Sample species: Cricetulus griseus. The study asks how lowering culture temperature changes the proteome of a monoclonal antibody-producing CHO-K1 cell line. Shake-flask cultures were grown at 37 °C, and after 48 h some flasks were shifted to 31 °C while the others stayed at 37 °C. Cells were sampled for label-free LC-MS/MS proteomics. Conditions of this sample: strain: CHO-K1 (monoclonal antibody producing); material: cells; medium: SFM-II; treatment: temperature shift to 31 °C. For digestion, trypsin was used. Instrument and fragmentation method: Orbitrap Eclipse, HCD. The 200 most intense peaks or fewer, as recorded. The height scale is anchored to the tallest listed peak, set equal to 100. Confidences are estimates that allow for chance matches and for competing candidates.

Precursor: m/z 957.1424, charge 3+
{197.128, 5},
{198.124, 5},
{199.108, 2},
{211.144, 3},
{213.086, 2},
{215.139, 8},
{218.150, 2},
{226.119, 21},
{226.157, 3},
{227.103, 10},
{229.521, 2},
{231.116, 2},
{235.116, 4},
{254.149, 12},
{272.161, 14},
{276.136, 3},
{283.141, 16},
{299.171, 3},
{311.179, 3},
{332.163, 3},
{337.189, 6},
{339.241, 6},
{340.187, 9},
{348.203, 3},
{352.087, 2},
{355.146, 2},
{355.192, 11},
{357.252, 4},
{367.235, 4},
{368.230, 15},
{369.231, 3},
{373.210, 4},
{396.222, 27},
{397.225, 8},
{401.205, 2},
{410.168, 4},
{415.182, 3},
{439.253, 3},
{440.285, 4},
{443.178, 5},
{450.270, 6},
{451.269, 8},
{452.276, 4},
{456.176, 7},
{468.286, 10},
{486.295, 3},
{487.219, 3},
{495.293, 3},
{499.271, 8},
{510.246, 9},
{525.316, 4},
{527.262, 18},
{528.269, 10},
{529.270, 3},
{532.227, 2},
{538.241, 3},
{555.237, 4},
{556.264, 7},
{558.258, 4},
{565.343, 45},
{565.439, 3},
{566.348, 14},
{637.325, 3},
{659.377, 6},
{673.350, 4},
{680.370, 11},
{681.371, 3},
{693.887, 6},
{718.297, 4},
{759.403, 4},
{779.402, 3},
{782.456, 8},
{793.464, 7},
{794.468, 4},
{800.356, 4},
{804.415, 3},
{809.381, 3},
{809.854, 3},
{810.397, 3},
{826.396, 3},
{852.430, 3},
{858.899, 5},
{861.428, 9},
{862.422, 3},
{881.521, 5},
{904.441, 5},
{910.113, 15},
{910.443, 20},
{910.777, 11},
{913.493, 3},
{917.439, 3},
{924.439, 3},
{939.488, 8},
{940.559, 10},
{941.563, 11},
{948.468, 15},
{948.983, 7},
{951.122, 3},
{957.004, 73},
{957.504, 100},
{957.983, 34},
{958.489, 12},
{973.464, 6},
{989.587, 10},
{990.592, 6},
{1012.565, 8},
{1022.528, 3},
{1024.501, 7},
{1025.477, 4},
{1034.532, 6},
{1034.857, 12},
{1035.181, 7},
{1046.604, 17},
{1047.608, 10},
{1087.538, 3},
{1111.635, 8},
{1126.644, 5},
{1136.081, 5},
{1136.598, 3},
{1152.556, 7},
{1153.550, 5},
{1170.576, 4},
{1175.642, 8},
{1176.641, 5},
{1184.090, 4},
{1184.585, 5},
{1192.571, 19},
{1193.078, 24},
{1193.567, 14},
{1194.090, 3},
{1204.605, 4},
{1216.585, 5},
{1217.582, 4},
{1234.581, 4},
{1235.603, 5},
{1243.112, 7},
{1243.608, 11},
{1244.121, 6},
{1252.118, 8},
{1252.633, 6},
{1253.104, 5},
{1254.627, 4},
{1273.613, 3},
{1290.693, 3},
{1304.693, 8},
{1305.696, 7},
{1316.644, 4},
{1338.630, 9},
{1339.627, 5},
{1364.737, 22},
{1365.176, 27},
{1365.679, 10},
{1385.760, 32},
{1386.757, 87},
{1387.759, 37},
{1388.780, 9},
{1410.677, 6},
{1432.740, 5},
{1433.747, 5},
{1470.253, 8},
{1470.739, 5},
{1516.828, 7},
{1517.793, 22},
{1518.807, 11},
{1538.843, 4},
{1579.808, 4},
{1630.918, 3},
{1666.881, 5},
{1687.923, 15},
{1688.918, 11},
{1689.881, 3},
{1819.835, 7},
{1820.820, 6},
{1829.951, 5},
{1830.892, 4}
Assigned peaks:
218.15 y2
468.29 y4
565.34 y5
680.37 y6
793.46 y7
989.59 y9
495.29 y9(2+)
1046.60 y10
1175.64 y11
1304.69 y12
1432.74 y13
1579.81 y14
1192.57 y22(2+)
1243.11 y23(2+)
272.16 b3
486.30 b5
451.27 y4-17
1234.58 y23-17(2+)
254.15 b3-18
367.24 b4-18
1022.53 b11-18
348.20 internal PHL
373.21 internal GTIT
456.18 internal PDGAD
555.24 internal PDGADV
452.28 y4-17 isotope
566.35 y5 isotope
681.37 y6 isotope
794.47 y7 isotope
990.59 y9 isotope
1047.61 y10 isotope
1176.64 y11 isotope
1193.08 y22(2+) isotope
1243.61 y23(2+) isotope
1305.70 y12 isotope
1433.75 y13 isotope
Best candidate: LGTITPDGADVYSFQEEGPVLDPHLAK, confident
Mods: none; Formula: C129H197N31O43; Precursor error: -4.5 ppm; Intensity explained: 20%; Bonds covered: 14 of 26; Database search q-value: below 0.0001; Observed mass: 2868.405 Da